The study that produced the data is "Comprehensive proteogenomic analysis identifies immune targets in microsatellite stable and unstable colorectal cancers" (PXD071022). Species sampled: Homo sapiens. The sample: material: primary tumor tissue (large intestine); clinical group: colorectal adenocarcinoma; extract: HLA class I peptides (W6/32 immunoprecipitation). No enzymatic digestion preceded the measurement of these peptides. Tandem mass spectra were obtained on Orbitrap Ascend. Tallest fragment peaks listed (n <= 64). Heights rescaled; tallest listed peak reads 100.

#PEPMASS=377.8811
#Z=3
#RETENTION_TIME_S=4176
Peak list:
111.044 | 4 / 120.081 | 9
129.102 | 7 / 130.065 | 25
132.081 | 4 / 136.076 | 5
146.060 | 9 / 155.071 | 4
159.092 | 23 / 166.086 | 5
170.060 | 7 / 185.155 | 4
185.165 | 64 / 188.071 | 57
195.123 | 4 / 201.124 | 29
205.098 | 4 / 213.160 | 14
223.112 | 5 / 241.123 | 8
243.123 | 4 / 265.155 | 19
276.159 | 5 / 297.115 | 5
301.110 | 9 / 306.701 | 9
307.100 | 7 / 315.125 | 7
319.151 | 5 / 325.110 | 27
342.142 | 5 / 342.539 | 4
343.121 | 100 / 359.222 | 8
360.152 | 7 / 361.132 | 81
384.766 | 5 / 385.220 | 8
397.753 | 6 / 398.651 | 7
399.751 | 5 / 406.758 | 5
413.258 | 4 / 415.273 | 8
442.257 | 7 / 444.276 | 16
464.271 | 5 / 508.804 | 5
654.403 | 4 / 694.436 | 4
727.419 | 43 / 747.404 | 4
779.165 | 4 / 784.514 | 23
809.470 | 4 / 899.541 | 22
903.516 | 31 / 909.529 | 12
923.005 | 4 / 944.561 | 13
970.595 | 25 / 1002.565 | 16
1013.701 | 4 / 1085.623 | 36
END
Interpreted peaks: y1 +W (205.098), y7 (903.516), y8++ +I (508.804), b3 +DIR (385.220), b6 +VSR (727.419), b8++ +VT (464.271), b7-NH3 (809.470), b8-H2O (909.529), a2 (201.124), immonium W (159.092)
Candidate: DIRVSRVTW
Match probability: 99%
Modifications: none | Chemical formula: C50H82N16O14 | Theoretical neutral mass: 1130.6196 Da | Intensity explained: 18% | Bonds covered: 5 of 8 | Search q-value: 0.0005 | Observed mass: 1130.621 Da